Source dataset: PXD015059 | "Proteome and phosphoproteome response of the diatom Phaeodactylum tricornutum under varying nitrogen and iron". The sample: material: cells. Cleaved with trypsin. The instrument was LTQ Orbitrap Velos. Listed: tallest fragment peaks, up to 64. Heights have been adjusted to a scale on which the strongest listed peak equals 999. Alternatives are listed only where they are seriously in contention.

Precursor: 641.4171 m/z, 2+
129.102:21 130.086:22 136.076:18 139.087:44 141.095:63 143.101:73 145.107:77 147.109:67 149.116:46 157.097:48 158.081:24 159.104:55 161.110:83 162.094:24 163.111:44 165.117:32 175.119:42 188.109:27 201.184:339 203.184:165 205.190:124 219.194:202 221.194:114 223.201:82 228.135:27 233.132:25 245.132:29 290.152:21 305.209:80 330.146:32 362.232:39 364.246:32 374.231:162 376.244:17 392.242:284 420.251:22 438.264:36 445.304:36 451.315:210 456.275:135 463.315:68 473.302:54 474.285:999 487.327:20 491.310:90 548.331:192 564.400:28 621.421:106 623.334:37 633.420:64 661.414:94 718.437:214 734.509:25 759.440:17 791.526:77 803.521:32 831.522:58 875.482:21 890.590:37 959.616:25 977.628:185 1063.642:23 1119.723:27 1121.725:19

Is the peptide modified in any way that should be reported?
Yes. Present: an iTRAQ 8-plex tag on the N-terminus and an iTRAQ 8-plex tag on K7.

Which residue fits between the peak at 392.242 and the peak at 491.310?
Gap 99.068: valine (V), residue mass 99.068.

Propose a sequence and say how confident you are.
[iTRAQ8plex]-SVGLGIK[iTRAQ8plex] (99%)

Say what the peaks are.
int GLG: 228.135
tag ion: 305.209
a1: 364.246
b1: 392.242
y1: 451.315
a2: 463.315
b2-H2O: 473.302
b2: 491.310
b3: 548.331
y2: 564.400
y3: 621.421
a4: 633.420
b4: 661.414
b5: 718.437
y4: 734.509
y5: 791.526
a6: 803.521
b6: 831.522
y6: 890.590

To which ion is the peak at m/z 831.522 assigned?
Peak m/z 831.522 -> b6: the first 6 residues (SVGLGI), charge 1+.

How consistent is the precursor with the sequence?
Theoretical m/z 641.4211; mass error -6.3 ppm.

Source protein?
Small ribosomal subunit protein uS17 N-terminal domain-containing protein (PHATRDRAFT_28562, B7G2U6), residues 46 to 52.